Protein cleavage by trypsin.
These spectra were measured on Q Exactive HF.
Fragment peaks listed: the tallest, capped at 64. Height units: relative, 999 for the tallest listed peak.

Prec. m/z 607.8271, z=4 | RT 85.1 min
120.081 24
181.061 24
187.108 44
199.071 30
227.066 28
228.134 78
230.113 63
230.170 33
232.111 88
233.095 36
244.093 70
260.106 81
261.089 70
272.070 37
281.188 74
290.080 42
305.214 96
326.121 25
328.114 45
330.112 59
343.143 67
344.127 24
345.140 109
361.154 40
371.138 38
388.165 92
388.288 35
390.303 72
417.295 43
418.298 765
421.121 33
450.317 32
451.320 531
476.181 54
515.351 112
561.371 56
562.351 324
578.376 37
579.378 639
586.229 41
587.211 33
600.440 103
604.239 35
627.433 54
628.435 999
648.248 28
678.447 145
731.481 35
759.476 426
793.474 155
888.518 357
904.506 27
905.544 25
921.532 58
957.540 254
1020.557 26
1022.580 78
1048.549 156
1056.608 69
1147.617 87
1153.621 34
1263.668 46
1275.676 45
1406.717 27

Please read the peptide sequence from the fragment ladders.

Charge 4+ and m/z 607.8271 put the neutral mass of the precursor at 2427.279 Da.

y series, C-terminal residue first, counted from water plus a proton (19.018):
y1 451.320: +432.302 = K(+304.21)
y2 579.378: +128.058 = Q
y3 678.447: +99.069 = V
y4 793.474: +115.027 = D
y5 921.532: +128.058 = Q
y6 1022.580: +101.048 = T
y7 1153.621: +131.041 = M
Last y -> MH+ (whole peptide): 1274.67 = a stretch that the mass alone does not identify

b-ion series, N-terminus onward, starting at 1.007 (a proton):
b1 418.298: +417.291 = L/I with the terminal +304.21
b2 515.351: +97.053 = P
b3 628.435: +113.084 = L/I
b4 759.476: +131.041 = M
b5 888.518: +129.042 = E
b6 1048.549: +160.031 = C(+57.02)
b7 1147.617: +99.068 = V
b8 1275.676: +128.059 = Q
b9 1406.717: +131.041 = M

Match = (+304.21)-LPLMEC(+57.02)VQMTQDVQK(+304.21), mass (calc.) = 2427.282 Da. The mass differences alone cannot distinguish L from I.

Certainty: 0.99
Fragment ions:
ion	m/z
internal-VQ	228.134
internal-TQ	230.113
internal-C(+57.02)V-CO	232.111
internal-MT	233.095
internal-QD	244.093
internal-C(+57.02)V	260.106
internal-ME	261.089
internal-EC(+57.02)-H2O	272.070
internal-EC(+57.02)	290.080
intact tag	305.214
internal-QMT-H2O	343.143
internal-TQD	345.140
internal-QMT	361.154
internal-C(+57.02)VQ	388.165
a1	390.303
b1	418.298
internal-MEC(+57.02)	421.121
y1	451.320
internal-MTQD	476.181
b2	515.351
y2-H2O	561.371
y2-NH3	562.351
y2	579.378
a3	600.440
b3	628.435
y3	678.447
a4	731.481
b4	759.476
y4	793.474
b5	888.518
y5-NH3	904.506
y5	921.532
a6	1020.557
y6	1022.580
b6	1048.549
b7	1147.617
y7	1153.621
y8-H2O	1263.668
b8	1275.676
b9	1406.717